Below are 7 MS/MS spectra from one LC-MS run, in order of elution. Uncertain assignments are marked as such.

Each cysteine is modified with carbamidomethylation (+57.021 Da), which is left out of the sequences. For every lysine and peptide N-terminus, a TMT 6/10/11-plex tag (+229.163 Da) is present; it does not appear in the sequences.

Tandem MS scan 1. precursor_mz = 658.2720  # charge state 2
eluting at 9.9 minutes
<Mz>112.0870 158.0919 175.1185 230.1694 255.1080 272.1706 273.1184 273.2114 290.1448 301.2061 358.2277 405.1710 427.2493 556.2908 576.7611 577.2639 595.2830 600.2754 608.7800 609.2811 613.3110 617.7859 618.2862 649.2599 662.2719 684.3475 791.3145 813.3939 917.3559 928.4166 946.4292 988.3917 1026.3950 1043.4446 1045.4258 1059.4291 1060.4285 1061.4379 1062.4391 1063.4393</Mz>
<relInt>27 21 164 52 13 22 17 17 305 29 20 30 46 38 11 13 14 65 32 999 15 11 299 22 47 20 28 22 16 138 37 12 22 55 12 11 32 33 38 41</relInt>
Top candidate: AGS[+79.9663]EGAEDDR (99%)
Chemical formula: C45[13C]4H80N14[15N]O25P
Calculated mass: 1314.5292 Da
Explained intensity: 76%
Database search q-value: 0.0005
Protein match: GRB10-interacting GYF protein 1 isoform X1 (gigyf1a, A0A8M9Q2B5)
Residues: 266-275
Order not fixed by the main ion series: G5-E7
Explained peaks:
* 175.12 = y1+ +R
* 290.14 = y2+ +D
* 405.17 = y3+ +D
* 662.27 = y6+ +GAE
* 791.31 = y7+ +E
* 301.21 = b1+ +A
* 358.23 = b2+ +G
* 1026.40 = b8+
* 158.09 = y1-NH3+
* 273.12 = y2-NH3+
* 917.36 = y9-H3PO4+
* 427.25 = b3-H3PO4+
* 556.29 = b4-H3PO4+
* 613.31 = b5-H3PO4+
* 684.35 = b6-H3PO4+
* 813.39 = b7-H3PO4+
* 928.42 = b8-H3PO4+
* 1043.44 = b9-H3PO4+
* 273.21 = a1+
* 609.28 = prec-H3PO4++
* 649.26 = prec-H2O++
* 112.09 = immonium R-NH3
* 230.17 = tag ion

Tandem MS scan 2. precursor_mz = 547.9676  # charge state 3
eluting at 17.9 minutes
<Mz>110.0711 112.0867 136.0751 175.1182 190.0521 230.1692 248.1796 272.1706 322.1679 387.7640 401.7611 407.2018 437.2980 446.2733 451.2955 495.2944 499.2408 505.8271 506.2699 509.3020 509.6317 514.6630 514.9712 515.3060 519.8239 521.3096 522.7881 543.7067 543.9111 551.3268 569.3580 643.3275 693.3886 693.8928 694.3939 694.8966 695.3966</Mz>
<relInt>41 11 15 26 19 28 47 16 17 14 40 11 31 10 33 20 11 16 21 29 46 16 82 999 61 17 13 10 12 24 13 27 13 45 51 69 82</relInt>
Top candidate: KNTVHVYS[+79.9663]R (99%)
Chemical formula: C64[13C]8H119N18[15N]2O21P
Calculated mass: 1640.8805 Da
Explained intensity: 66%
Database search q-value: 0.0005
Protein match: Catalase (cat, Q9PT92)
Residues: 506-514
Order not fixed by the main ion series: K1-T3, Y7-S8
Explained peaks:
* 175.12 = y1+ +R
* 401.76 = b3++ +KNT
* 451.30 = b4++ +V
* 519.82 = b5++ +H
* 569.36 = b6++ +V
* 407.20 = y3-H3PO4+
* 506.27 = y4-H3PO4+
* 643.33 = y5-H3PO4+
* 322.17 = y5-H3PO4++
* 515.31 = prec-H3PO4+++
* 110.07 = immonium H
* 112.09 = immonium R-NH3
* 136.08 = immonium Y
* 230.17 = tag ion

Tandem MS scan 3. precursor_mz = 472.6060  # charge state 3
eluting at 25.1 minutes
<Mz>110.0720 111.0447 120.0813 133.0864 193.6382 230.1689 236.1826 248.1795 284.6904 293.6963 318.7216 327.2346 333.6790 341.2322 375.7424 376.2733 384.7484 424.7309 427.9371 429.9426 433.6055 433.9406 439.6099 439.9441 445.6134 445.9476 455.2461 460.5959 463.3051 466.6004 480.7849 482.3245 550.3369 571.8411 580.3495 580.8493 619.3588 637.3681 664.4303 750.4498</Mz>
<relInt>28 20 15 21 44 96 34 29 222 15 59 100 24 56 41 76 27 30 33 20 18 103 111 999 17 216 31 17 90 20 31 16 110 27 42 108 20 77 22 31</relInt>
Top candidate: RIS[+79.9663]ISSSK (95%)
Chemical formula: C52[13C]8H109N14[15N]2O20P
Calculated mass: 1414.7951 Da
Explained intensity: 63%
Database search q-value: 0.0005
Order not fixed by the main ion series: I2-S3
Explained peaks:
* 376.27 = y1+ +K
* 463.31 = y2+ +S
* 550.34 = y3+ +S
* 637.37 = y4+ +S
* 750.45 = y5+ +I
* 193.64 = b1++ +R
* 333.68 = b3++ +IS[+79.9663]
* 619.36 = y4-H2O+
* 482.32 = b2-NH3+
* 284.69 = b3-H3PO4++
* 341.23 = b4-H3PO4++
* 384.75 = b5-H3PO4++
* 424.73 = b5-H2O++
* 439.94 = prec-H3PO4+++
* 466.60 = prec-H2O+++
* 230.17 = tag ion

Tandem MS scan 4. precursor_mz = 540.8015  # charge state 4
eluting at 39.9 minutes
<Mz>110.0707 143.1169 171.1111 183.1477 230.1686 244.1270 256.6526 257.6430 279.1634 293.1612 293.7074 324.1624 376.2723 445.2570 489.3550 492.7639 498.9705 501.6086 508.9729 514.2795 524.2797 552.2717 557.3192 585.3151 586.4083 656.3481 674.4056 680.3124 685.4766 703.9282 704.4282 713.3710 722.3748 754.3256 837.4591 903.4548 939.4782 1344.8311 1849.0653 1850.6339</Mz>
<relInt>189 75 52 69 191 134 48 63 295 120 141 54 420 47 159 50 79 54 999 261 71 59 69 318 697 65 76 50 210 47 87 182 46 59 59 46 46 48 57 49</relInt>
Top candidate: TNS[+79.9663]AAGIEVSHVVPIK (95%)
Chemical formula: C87[13C]8H161N22[15N]2O30P
Calculated mass: 2159.1757 Da
Explained intensity: 54%
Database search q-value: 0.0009
Protein match: Rho/rac guanine nucleotide exchange factor (GEF) 18a (arhgef18a, A0ACD6B6M1)
Residues: 846-861
Order not fixed by the main ion series: T1-N2, S3-A5, G6-V12
Explained peaks:
* 376.27 = y1+ +K
* 489.36 = y2+ +I
* 586.41 = y3+ +P
* 293.71 = y3++
* 685.48 = y4+ +V
* 703.93 = y11++
* 445.26 = b2+ +TN
* 754.33 = b5+ +S[+79.9663]AA
* 514.28 = b3-H3PO4+
* 585.32 = b4-H3PO4+
* 656.35 = b5-H3PO4+
* 713.37 = b6-H3PO4+
* 143.12 = internal GI-CO
* 171.11 = internal GI
* 324.16 = internal VSH
* 110.07 = immonium H
* 230.17 = tag ion

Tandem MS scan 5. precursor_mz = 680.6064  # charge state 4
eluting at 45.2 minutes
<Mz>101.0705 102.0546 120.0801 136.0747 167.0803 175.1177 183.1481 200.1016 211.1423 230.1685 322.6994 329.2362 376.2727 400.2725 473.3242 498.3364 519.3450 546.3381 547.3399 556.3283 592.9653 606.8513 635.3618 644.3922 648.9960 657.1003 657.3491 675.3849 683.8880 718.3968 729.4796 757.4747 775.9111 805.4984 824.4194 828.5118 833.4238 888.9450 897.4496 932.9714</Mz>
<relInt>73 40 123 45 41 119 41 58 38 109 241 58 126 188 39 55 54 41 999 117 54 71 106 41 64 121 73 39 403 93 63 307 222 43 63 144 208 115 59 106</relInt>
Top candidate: VAFPLAQDDS[+79.9663]PGTSTTPARPLLR (99%)
Chemical formula: C114[13C]4H193N31[15N]O39P
Calculated mass: 2718.3945 Da
Explained intensity: 78%
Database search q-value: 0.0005
Protein match: Nuclear pore complex protein (nup107, Q5RGI2)
Residues: 30-52
Order not fixed by the main ion series: Q7-S10, S14-R19, P20-L22
Explained peaks:
* 175.12 = y1+ +R
* 498.34 = y4+ +PLL
* 556.33 = y10++
* 606.85 = y11++ +T
* 635.36 = y12++ +G
* 683.89 = y13++ +P
* 329.24 = b1+ +V
* 400.27 = b2+ +A
* 547.34 = b3+ +F
* 644.39 = b4+ +P
* 757.47 = b5+ +L
* 828.51 = b6+ +A
* 805.50 = y7-NH3+
* 718.40 = y14-H3PO4++
* 775.91 = y15-H3PO4++
* 833.42 = y16-H3PO4++
* 897.45 = y17-H3PO4++
* 932.97 = y18-H3PO4++
* 519.35 = a3+
* 729.48 = a5+
* 183.15 = internal PL-CO
* 200.10 = internal AQ
* 211.14 = internal PL
* 101.07 = immonium Q
* 120.08 = immonium F
* 230.17 = tag ion

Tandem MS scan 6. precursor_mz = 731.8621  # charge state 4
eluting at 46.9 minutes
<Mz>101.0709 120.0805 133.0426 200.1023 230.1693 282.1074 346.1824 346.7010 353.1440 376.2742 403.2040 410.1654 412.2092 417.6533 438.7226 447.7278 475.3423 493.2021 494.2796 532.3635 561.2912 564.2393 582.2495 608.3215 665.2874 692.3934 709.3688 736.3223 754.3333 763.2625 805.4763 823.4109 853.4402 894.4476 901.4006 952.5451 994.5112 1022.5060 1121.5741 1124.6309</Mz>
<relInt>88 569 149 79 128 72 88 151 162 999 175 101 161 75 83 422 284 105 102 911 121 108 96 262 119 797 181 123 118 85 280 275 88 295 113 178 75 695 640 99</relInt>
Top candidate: TYNTNAQVPDS[+79.9663]AGTATAFLCGVK (70%); TYNTNAQVPDSAGT[+79.9663]ATAFLCGVK (25%)
The peaks do not settle the modification site.
Protein match: Alkaline phosphatase (alpl, F1Q5B5)
Residues: 137-159
Explained peaks for the leading candidate:
* 376.27 = y1+ +K
* 475.34 = y2+ +V
* 532.36 = y3+ +G
* 692.39 = y4+ +C
* 346.70 = y4++
* 805.48 = y5+ +L
* 952.55 = y6+ +F
* 1124.63 = y8+ +TA
* 494.28 = b2+ +TY
* 608.32 = b3+ +N
* 709.37 = b4+ +T
* 823.41 = b5+ +N
* 894.45 = b6+ +A
* 1022.51 = b7+ +Q
* 1121.57 = b8+ +V
* 853.44 = y15-H3PO4++
* 994.51 = a7+
* 200.10 = internal AQ
* 493.20 = internal YNTN
* 101.07 = immonium Q
* 120.08 = immonium F
* 133.04 = immonium C(cam)
* 230.17 = tag ion

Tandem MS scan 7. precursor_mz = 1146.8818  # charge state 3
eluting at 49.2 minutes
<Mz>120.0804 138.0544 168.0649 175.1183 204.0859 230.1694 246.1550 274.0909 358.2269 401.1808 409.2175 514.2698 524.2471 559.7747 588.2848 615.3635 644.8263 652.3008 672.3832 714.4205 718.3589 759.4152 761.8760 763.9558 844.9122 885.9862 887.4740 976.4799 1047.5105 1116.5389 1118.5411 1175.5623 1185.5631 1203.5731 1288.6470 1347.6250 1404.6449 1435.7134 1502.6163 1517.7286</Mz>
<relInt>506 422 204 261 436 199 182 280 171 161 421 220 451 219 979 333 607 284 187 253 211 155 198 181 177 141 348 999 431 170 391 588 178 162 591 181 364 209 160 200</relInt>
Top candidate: QSGLGSQCAGLFSTTVLGGSSS[+79.9663]APNLQDYAR (90%); QSGLGSQCAGLFSTTVLGGSS[+79.9663]SAPNLQDYAR (5%)
The peaks do not settle the modification site.
Chemical formula: C139[13C]4H230N40[15N]O53PS
Calculated mass: 3437.6126 Da
Explained intensity: 62%
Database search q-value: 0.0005
Protein match: Inositol hexakisphosphate and diphosphoinositol-pentakisphosphate kinase (ppip5k1a, A0AB32TTL5)
Residues: 1004-1034
Order not fixed by the main ion series: S2-L4, S13-L17, G18-A23, P24-L26
Explained peaks for the leading candidate:
* 175.12 = y1+ +R
* 246.16 = y2+ +A
* 409.22 = y3+ +Y
* 524.25 = y4+ +D
* 652.30 = y5+ +Q
* 976.48 = y8+ +PNL
* 1502.62 = y14+
* 358.23 = b1+ +Q
* 615.36 = b4+ +SGL
* 672.38 = b5+ +G
* 759.42 = b6+ +S
* 887.47 = b7+ +Q
* 1047.51 = b8+ +C
* 1118.54 = b9+ +A
* 1175.56 = b10+ +G
* 1288.65 = b11+ +L
* 1435.71 = b12+ +F
* 1116.54 = y10-H3PO4+
* 1203.57 = y11-H3PO4+
* 1347.63 = y13-H3PO4+
* 1404.64 = y14-H3PO4+
* 1517.73 = y15-H3PO4+
* 120.08 = immonium F
* 230.17 = tag ion

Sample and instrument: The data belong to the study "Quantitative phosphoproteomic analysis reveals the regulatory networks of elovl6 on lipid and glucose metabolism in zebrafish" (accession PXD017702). The sample was sourced from Danio rerio. Sample details: material: liver; extract: IMAC phosphopeptide enrichment; tmt mix: wild type and elovl6 knockout livers. Proteins were subjected to digestion with trypsin. The mass spectrometer used was Q Exactive Plus, with HCD as the fragmentation method.